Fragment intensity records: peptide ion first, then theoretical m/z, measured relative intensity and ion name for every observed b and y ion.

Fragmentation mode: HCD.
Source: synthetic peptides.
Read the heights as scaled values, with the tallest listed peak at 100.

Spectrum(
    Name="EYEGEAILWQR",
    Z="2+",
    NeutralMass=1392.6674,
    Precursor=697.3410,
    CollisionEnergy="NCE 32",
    mz_values=np.array([175.119,293.113,303.178,422.156,479.177,489.257,602.341,608.220,679.257,715.425,786.462,792.341,915.505,972.526,1101.569,1264.632]),
    intensity_values=np.array([26.5,30.4,29.0,4.5,3.1,66.3,100.0,1.8,4.6,52.1,77.2,2.1,17.4,79.3,50.3,1.0]),
    ion=["y1","b2","y2","b3","b4","y3","y4","b5","b6","y5","y6","b7","y7","y8","y9","y10"]
)

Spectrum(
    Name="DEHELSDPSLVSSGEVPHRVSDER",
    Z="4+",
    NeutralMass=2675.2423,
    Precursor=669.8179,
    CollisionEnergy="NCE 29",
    mz_values=np.array([175.119,304.162,462.191,498.254,511.178,547.789,612.310,624.262,640.821,684.337,691.328,727.853,777.387,826.321,1010.406,1123.490]),
    intensity_values=np.array([28.4,57.8,5.1,10.5,9.4,12.3,9.0,10.6,18.6,29.8,5.0,100.0,51.4,26.1,10.8,9.4]),
    ion=["y1","y2","b8 2+","y8 2+","b4","y9 2+","y10 2+","b5","y11 2+","y12 2+","b19 3+","y13 2+","y14 2+","b7","b9","b10"]
)

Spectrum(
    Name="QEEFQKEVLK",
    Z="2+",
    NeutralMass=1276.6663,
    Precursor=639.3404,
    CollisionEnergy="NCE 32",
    mz_values=np.array([147.113,258.108,260.197,359.265,387.151,446.269,460.211,488.308,510.790,534.219,566.288,575.311,616.403,744.461,891.530,919.416,1018.484,1020.572,1131.568,1149.615]),
    intensity_values=np.array([100.0,33.9,78.2,37.5,17.4,19.1,1.7,31.0,17.7,7.0,9.8,7.6,47.6,33.2,50.4,8.1,12.2,64.1,10.8,10.0]),
    ion=["y1","b2","y2","y3","b3","y7 2+","b7 2+","y4","y8 2+","b4","b9 2+","y9 2+","y5","y6","y7","b7","b8","y8","b9","y9"]
)

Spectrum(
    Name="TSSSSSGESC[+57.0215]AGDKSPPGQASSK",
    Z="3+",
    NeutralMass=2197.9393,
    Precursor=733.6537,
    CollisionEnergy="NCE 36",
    mz_values=np.array([147.113,161.092,189.087,234.145,321.177,386.203,392.214,674.347,695.325,738.841,771.400,831.873,858.432,875.389,918.905,962.421,986.527,1005.937,1158.575,1229.612]),
    intensity_values=np.array([5.4,48.5,35.2,9.3,12.4,9.4,17.7,26.7,7.8,16.4,100.0,19.6,32.8,21.3,20.1,18.7,9.4,19.4,16.6,7.0]),
    ion=["y1","y3 2+","b2","y2","y3","y8 2+","y4","y7","y14 2+","y15 2+","y8","y17 2+","y9","y18 2+","y19 2+","y20 2+","y10","y21 2+","y12","y13"]
)

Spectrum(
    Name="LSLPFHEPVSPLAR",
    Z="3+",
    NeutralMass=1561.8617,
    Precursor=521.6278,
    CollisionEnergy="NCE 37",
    mz_values=np.array([175.119,201.123,228.650,246.156,359.240,370.227,456.293,503.277,543.325,576.812,625.338,642.393,681.880,725.396,739.446,868.489,1005.548,1152.616]),
    intensity_values=np.array([12.8,18.8,5.3,1.9,2.8,2.3,17.3,23.2,16.5,2.5,17.7,3.7,2.6,2.1,100.0,26.3,9.2,5.3]),
    ion=["y1","b2","y4 2+","y2","y3","y7 2+","y4","y9 2+","y5","y10 2+","y11 2+","y6","y12 2+","y13 2+","y7","y8","y9","y10"]
)

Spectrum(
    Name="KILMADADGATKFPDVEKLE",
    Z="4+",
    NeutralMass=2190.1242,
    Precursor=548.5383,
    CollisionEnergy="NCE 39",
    mz_values=np.array([148.060,242.186,261.145,309.179,336.691,355.270,389.239,415.219,426.231,458.234,486.311,487.259,488.753,518.282,544.276,552.800,557.348,603.324,617.350,667.354,672.375,724.867,732.377,743.412,829.430,858.439,915.460,976.499]),
    intensity_values=np.array([24.5,18.3,32.0,3.1,2.9,39.1,52.2,18.8,3.0,2.9,48.5,13.4,5.8,37.4,3.1,5.8,32.4,9.3,16.0,10.2,100.0,3.9,12.6,15.8,72.6,3.3,7.1,25.6]),
    ion=["y1","b2","y2","y5 2+","b6 2+","b3","y3","y7 2+","y11 3+","b9 2+","b4","b14 3+","y8 2+","y4","b11 2+","y9 2+","b5","y10 2+","y5","y12 2+","b6","y13 2+","y6","b7","y7","b8","b9","y8"]
)

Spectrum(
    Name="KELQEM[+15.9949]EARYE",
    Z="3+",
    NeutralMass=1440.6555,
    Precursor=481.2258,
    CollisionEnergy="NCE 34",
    mz_values=np.array([148.060,250.147,258.145,311.124,314.669,371.229,388.186,407.674,467.225,499.287,538.262,566.277,628.330,667.305,775.365,814.340,943.383]),
    intensity_values=np.array([18.2,4.2,9.6,12.5,3.3,23.7,1.6,4.6,36.2,17.3,95.8,7.8,28.7,100.0,2.8,11.5,3.0]),
    ion=["y1","b4 2+","b2","y2","b5 2+","b3","b6 2+","y6 2+","y3","b4","y4","b9 2+","b5","y5","b6","y6","y7"]
)